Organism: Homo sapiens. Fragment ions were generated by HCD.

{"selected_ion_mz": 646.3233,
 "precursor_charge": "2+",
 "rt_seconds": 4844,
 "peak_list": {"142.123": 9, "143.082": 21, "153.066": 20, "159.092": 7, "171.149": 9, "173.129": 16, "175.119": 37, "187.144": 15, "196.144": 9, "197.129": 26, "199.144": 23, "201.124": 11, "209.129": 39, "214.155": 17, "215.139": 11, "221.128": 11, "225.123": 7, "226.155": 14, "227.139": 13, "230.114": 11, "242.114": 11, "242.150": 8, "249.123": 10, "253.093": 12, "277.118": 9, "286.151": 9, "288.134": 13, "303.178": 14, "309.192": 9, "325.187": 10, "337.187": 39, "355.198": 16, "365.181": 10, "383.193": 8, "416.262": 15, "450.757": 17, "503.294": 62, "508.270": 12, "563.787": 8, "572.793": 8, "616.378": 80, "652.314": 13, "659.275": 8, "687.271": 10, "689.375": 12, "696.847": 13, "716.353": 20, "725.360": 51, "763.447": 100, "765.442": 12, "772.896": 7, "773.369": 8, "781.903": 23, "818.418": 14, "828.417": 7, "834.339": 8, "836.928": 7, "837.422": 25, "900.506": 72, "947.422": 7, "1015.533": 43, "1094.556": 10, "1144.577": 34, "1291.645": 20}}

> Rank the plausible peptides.
FEDHFLSLQR (99%)

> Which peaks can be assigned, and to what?
763.447 (y(6)) | 616.378 (y(5)) | 900.506 (y(7)) | 503.294 (y(4)) | 1015.533 (y(8)) | 175.119 (y(1)) | 1144.577 (y(9)) | 1291.645 (prec) | 450.757 (y(7)^2) | 214.155 (internal LQ-28) | 173.129 (internal LS-28) | 416.262 (y(3)) | 303.178 (y(2)) | 508.270 (y(8)^2) | 253.093 (internal DH) | 201.124 (internal LS) | 249.123 (a(2)) | 277.118 (b(2)) | 286.151 (y(2)-17) | 563.787 (y(9)-18^2) | 572.793 (y(9)^2) | 242.150 (internal LQ)

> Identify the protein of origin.
Epidermal growth factor receptor (EGFR, P00533), residues 44 to 53.

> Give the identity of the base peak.
m/z 763.447 corresponds to y(6), i.e. the last 6 residues (FLSLQR), charge 1+.